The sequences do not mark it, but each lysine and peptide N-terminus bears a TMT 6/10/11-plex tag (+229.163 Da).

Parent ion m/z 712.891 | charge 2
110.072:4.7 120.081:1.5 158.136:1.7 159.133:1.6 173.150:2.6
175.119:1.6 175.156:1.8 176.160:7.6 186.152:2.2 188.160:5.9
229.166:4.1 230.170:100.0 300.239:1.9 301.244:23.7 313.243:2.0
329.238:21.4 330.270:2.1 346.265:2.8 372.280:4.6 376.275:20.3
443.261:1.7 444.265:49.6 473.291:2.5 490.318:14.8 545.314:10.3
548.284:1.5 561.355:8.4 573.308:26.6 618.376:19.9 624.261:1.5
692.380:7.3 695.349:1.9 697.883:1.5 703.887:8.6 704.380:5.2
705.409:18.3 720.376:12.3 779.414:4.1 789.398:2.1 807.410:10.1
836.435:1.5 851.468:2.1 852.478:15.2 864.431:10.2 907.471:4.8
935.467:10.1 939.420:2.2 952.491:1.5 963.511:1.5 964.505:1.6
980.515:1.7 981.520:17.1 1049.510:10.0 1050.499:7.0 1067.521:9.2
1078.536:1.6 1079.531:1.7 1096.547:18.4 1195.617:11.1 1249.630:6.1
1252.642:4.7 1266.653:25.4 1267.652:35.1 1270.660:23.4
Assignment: VDEFSGANK [almost certain, 99%]
Modifications: only the fixed ones
Calculated monoisotopic mass: 1423.7713 Da
Share of listed intensity explained: 71%
Bonds covered: 8 of 8
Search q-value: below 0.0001
Species: Equus caballus
Residues whose order the peaks leave open: none
Ion assignments: 376.28 [y1], 490.32 [y2], 561.36 [y3], 618.38 [y4], 705.41 [y5], 852.48 [y6], 981.52 [y7], 1096.55 [y8], 329.24 [b1], 444.27 [b2], 573.31 [b3], 720.38 [b4], 807.41 [b5], 864.43 [b6], 935.47 [b7], 1049.51 [b8], 473.29 [y2-NH3], 963.51 [y7-H2O], 1078.54 [y8-H2O], 789.40 [b5-H2O], 301.24 [a1], 545.31 [a3], 692.38 [a4], 779.41 [a5], 836.44 [a6], 907.47 [a7], 703.89 [prec-H2O++], 704.38 [prec-NH3++], 120.08 [immonium F], 230.17 [whole tag], 1079.53 [y8-H2O M+1]

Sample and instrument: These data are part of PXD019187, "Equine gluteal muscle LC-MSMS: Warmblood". Material from Equus caballus was analysed. Sample conditions: strain: Warmblood; material: gluteus medius muscle; mixed groups: myofibrillar myopathy and control horses in one TMT10 set; extract: RIPA buffer protein extract, tryptic peptides. Proteins were subjected to digestion with trypsin. Which instrument? Q Exactive HF.